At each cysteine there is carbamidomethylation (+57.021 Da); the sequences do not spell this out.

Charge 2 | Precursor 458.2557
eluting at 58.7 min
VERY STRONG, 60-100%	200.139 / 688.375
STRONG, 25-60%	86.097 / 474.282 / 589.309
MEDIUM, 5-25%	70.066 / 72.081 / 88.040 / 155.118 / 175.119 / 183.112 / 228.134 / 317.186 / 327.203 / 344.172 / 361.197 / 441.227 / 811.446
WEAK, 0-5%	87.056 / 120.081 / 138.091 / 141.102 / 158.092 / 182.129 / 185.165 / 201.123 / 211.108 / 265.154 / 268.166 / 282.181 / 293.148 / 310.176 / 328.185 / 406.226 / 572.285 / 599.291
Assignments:
ion	m/z
immonium V	72.081
immonium L/I	86.097
a1	87.056
immonium D	88.040
y1-NH3	158.092
y1	175.119
a2	200.139
b2-NH3	211.108
b2	228.134
b3-NH3	310.176
b3	327.203
internal LVD	328.185
y2-NH3	344.172
y2	361.197
y3	474.282
y4-NH3	572.285
y4	589.309
y5	688.375
Proposed sequence: NLVDLWR, 99%
Modified residues: none | Molecular formula: C42H66N12O11 | Calculated monoisotopic mass: 914.4974 Da | Error: -0.6 ppm | Bond coverage: 5 of 6 | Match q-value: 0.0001 | Organism: Sordaria macrospora | Observed mass: 914.497 Da | Residues whose order the peaks leave open: N1-L2

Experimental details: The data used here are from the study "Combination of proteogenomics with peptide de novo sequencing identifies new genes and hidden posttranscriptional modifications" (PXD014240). The sample analysed here came from Sordaria macrospora. The sample: strain: R19027 (wild type); genotype: wild type; genome: PRJNA391581; material: mycelium; time: 7 days; medium: BMM liquid medium; method: trypsin digestion, pH 8. The enzyme used for digestion was trypsin.